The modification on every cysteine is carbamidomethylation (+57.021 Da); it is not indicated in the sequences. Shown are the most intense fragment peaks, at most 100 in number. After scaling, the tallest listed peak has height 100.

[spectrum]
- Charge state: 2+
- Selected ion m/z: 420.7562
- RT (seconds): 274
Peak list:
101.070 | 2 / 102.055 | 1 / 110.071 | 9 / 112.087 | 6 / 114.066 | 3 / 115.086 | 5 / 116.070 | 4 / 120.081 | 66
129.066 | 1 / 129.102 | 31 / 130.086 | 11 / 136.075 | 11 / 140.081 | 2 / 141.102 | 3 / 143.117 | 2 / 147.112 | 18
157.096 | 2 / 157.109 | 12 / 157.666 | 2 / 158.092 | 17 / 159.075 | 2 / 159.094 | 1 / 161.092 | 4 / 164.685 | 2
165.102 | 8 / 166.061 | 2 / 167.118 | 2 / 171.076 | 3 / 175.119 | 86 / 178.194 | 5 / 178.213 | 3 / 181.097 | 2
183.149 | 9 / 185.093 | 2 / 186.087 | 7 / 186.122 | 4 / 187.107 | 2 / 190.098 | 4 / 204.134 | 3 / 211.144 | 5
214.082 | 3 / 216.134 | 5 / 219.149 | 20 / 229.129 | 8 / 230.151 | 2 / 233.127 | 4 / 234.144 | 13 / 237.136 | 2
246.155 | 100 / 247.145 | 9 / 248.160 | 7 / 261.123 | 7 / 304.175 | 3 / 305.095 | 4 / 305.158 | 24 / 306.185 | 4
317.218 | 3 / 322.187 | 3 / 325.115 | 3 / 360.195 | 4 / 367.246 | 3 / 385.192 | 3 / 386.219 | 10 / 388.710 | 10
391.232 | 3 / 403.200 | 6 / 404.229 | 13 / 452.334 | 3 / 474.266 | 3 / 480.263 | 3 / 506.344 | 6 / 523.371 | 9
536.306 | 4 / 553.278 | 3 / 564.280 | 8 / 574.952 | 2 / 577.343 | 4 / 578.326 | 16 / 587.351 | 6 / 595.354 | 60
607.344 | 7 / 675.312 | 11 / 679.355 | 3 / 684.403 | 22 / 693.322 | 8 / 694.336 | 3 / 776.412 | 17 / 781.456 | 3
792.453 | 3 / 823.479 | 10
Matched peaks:
| m/z | ion |
|---|---|
| 112.087 | immonium R-NH3 |
| 157.109 | y1-H2O |
| 158.092 | y1-NH3 |
| 159.094 | y1-NH3 iso1 |
| 175.119 | y1 |
| 229.129 | y2-NH3 |
| 237.136 | b2-NH3 |
| 246.155 | y2 |
| 367.246 | b3 |
| 474.266 | y4 |
| 577.343 | b5-H2O |
| 578.326 | b5-NH3 |
| 587.351 | y5 |
| 595.354 | b5 |
| 684.403 | y6 |
Interpretation: RPLIDAR [0.99]
Molecular formula: C36H65N13O10; Theoretical neutral mass: 839.4977 Da; Explained intensity: 40%; Bonds covered: 5 of 6; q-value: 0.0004; Observed mass: 839.498 Da

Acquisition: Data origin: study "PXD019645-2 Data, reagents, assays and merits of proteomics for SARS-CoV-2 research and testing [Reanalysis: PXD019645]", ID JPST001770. Cell line proteomes, deep-scale with peptide fractionation; LC-MS/MS on an Orbitrap Fusion Lumos; reanalysed with MaxQuant. Protease: trypsin. Mass spectrometer: Orbitrap Fusion Lumos.